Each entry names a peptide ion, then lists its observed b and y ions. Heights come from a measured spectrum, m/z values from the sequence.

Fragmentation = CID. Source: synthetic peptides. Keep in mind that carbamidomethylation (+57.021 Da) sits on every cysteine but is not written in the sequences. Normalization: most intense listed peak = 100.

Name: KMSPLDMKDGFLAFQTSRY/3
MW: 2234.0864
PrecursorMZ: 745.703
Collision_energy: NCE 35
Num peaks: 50
260.143 5 b2
279.159 4 b5^2
327.664 1 y5^2
336.673 4 b6^2
338.182 5 y2
347.175 6 b3
401.198 2 y6^2
402.193 1 b7^2
425.214 8 y3
466.241 3 b8^2
493.259 2 y8^2
523.754 8 b9^2
526.262 25 y4
552.265 3 b10^2
557.312 9 b5
566.793 1 y9^2
595.304 5 y10^2
625.799 7 b11^2
652.817 3 y11^2
654.321 100 y5
672.339 35 b6
682.341 20 b12^2
716.865 7 y12^2
717.860 42 b13^2
782.385 62 y13^2
791.394 14 b14^2
801.389 61 y6
803.379 19 b7
839.898 7 y14^2
855.423 18 b15^2
872.426 63 y7
896.440 7 y15^2
905.947 7 b16^2
931.474 6 b8
944.967 58 y16^2
949.463 8 b17^2
985.510 25 y8
988.483 93 y17^2
1027.514 15 b18^2
1046.501 7 b9
1054.003 89 y18^2
1103.522 1 b10
1132.579 4 y9
1189.600 12 y10
1250.591 2 b11
1304.627 9 y11
1363.675 2 b12
1432.722 1 y12
1434.712 1 b13
1563.762 2 y13

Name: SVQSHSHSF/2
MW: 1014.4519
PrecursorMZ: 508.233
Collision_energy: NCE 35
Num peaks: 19
166.086 6 y1
187.108 14 b2
253.118 27 y2
307.638 1 y5^2
315.166 8 b3
382.178 24 b7^2
390.177 5 y3
402.198 6 b4
415.183 31 y7^2
425.694 100 b8^2
464.717 5 y8^2
477.209 18 y4
539.257 8 b5
614.268 14 y5
626.289 5 b6
701.300 38 y6
763.348 33 b7
829.359 30 y7
850.380 2 b8

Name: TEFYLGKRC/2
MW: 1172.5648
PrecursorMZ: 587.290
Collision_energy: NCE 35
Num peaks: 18
179.048 3 y1
231.098 18 b2
317.179 2 y5^2
335.150 11 y2
378.166 20 b3
398.710 7 y6^2
463.245 8 y3
472.245 100 y7^2
498.269 17 b8^2
520.266 55 y4
536.766 5 y8^2
541.229 11 b4
633.350 36 y5
654.313 5 b5
711.335 2 b6
796.413 28 y6
943.482 19 y7
995.531 3 b8